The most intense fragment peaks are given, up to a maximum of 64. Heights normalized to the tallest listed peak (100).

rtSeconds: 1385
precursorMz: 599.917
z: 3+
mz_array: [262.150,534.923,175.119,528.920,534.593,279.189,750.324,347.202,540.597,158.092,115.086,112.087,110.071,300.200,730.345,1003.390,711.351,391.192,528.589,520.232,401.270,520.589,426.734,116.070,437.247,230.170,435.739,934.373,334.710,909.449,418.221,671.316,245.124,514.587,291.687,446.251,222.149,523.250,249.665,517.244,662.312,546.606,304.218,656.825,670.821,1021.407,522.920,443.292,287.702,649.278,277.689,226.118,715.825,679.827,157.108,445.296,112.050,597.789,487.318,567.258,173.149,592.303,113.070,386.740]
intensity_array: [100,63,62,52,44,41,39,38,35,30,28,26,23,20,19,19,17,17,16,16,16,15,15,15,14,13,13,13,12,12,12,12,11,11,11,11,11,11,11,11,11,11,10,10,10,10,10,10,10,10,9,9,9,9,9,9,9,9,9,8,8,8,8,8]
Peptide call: [+229.1629]-GRRS[+79.9663]S[+79.9663]DTEEESR, probability 0.55; else [+229.1629]-GRRS[+79.9663]SDT[+79.9663]EEESR, probability 0.40
These differ only in where the modification sits.
Protein match: Serine/Arginine-related protein 53 (RSRC1, Q96IZ7)
Species: Homo sapiens
Fragment matches (first sequence): y1 = 175.12 | y2 = 262.15 | y3 = 391.19 | y4 = 520.23 | y5 = 649.28 | y6 = 750.32 | b2 = 443.29 | b2++ = 222.15 | b3++ = 300.20 | y1-H2O = 157.11 | y1-NH3 = 158.09 | y2-NH3 = 245.12 | y8-H3PO4 = 934.37 | b3-NH3++ = 291.69 | b4-H3PO4++ = 334.71 | precursor-H3PO4+++ = 567.26 | R-NH3 immonium = 112.09 | whole tag = 230.17

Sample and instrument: The sample was sourced from Homo sapiens. Sample conditions: material: biliary tract cancer cells; strain: KKU-100; time: 15 min; extract: Fe(III)-IMAC phosphopeptide enrichment. Digestion protease: trypsin. Run on Q Exactive.